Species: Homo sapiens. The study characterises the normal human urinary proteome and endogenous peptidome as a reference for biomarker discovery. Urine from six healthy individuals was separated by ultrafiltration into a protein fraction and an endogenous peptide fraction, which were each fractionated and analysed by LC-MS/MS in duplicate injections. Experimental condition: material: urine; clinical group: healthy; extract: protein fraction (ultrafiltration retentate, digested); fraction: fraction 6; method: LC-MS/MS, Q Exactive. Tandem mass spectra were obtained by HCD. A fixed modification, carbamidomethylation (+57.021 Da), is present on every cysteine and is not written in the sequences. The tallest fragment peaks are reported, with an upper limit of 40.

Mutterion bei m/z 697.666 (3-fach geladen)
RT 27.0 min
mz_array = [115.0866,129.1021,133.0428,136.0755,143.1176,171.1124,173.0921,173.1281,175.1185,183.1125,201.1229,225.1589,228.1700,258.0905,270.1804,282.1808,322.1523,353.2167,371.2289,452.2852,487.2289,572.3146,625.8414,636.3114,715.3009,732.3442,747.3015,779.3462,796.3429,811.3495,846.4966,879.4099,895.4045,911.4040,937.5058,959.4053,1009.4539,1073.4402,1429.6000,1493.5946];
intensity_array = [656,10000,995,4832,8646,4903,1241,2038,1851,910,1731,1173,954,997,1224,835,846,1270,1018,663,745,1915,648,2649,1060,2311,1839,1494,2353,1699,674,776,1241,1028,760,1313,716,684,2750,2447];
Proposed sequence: GLVTVKPCYNYCSNIM[Oxidation]R (0.99)
Formula: C89H143N25O27S3; Calculated monoisotopic mass: 2089.9747 Da; Bonds covered: 11 of 16; Protein match: Glypican-4 (GPC4, O75487); Protein's organism: Homo sapiens; Neutral mass: 2089.976 Da; Residues the ladder does not order: G1-L2, P7-Y9, S13-I15
Peak assignments: 143.1176: a2+ | 171.1124: b2+ | 136.0755: Y immonium | 1429.6000: y11-CH4SO+ | 636.3114: y5+ | 1493.5946: y11+ | 796.3429: y6+ | 732.3442: y6-CH4SO+ | 173.1281: internal VT-CO | 572.3146: y5-CH4SO+ | 175.1185: y1+ | 747.3015: y11++ | 201.1229: internal VT | 811.3495: y12++ | 779.3462: y12-CH4SO++ | 959.4053: y7+ | 353.2167: b4-H2O+ | 895.4045: y7-CH4SO+ | 270.1804: b3+ | 715.3009: y11-CH4SO++ | 911.4040: y14++ | 371.2289: b4+ | 258.0905: internal PC | 133.0428: C(cam) immonium | 228.1700: internal VK | 183.1125: internal VT-H2O | 322.1523: y2+ | 879.4099: y14-CH4SO++ | 1009.4539: y8-CH4SO+ | 1073.4402: y8+ | 452.2852: b5-H2O+